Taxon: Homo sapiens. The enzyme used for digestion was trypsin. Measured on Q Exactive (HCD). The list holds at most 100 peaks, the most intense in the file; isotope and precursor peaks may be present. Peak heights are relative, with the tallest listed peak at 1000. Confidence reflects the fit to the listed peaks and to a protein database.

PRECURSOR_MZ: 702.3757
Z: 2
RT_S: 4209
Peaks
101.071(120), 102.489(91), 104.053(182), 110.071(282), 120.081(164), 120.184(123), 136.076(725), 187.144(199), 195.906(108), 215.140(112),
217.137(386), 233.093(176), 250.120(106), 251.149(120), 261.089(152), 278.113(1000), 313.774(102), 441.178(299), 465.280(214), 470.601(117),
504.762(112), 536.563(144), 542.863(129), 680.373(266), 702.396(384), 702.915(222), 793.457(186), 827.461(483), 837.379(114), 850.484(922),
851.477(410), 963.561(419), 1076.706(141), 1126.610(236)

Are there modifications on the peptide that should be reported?
Yes. What should be reported: a heavy SILAC label on R12.

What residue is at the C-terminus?
Arginine, symbol R.

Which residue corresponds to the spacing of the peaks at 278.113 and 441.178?
The residue mass of tyrosine (Y) is 163.063, which matches the gap of 163.065.

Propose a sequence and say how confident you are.
1. YNYIGLSQGNLR[+6.0201] 99%

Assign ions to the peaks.
immonium Q 101.07 | immonium Y 136.08 | a2 250.12 | b2-NH3 261.09 | b2 278.11 | b3 441.18 | y4 465.28 | y6 680.37 | y7 793.46 | y8 850.48 | y9 963.56 | y10 1126.61

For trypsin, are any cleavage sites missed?
Count: 0.

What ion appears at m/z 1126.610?
At m/z 1126.610: y10, corresponding to the last 10 residues (YIGLSQGNLR), charge 1+.